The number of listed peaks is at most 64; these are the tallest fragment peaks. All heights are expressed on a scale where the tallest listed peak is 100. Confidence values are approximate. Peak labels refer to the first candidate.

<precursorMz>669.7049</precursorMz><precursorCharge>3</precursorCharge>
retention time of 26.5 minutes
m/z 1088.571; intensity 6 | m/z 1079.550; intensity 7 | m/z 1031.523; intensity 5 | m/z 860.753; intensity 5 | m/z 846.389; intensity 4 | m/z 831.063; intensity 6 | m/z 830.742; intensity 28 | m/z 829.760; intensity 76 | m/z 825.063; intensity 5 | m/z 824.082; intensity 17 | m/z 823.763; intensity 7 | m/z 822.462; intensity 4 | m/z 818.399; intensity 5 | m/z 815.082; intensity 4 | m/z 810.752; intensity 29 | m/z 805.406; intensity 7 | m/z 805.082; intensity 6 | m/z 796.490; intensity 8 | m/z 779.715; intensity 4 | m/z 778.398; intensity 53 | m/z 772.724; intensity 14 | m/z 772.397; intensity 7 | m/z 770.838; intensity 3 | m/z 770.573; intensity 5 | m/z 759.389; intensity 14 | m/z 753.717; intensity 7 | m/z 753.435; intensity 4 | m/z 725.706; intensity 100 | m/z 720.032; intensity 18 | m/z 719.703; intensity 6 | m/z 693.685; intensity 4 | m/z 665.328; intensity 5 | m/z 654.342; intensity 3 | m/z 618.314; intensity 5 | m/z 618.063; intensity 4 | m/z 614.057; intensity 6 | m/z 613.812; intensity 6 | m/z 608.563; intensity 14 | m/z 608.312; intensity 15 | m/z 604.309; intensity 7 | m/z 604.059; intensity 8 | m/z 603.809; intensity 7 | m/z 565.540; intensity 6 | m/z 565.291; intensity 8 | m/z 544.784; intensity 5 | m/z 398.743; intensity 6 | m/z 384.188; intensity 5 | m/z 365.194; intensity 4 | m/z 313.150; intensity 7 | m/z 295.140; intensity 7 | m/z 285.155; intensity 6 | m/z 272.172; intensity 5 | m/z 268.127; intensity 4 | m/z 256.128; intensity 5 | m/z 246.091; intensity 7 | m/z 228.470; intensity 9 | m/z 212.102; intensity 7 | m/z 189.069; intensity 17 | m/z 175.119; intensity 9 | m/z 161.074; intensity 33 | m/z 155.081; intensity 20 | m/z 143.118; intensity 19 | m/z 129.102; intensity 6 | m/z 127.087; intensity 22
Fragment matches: 129.102 [y1-H2O], 365.194 [b3], 384.188 [b6^2+], 753.435 [y13^2+]
ID: NIHHHQILAINRGENLK
Reliability: 60%
Runners-up: -
Neutral mass: 2006.093 Da

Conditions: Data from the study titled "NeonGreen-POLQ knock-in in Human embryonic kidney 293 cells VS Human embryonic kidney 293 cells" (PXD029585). This sample is of Homo sapiens origin. Sample conditions: strain: HEK-293T; material: nuclear extract; extract: mNeonGreen-Trap immunoprecipitation. The sample was digested using trypsin. The measurements used Orbitrap Exploris 480 as the mass spectrometer and HCD for fragmentation.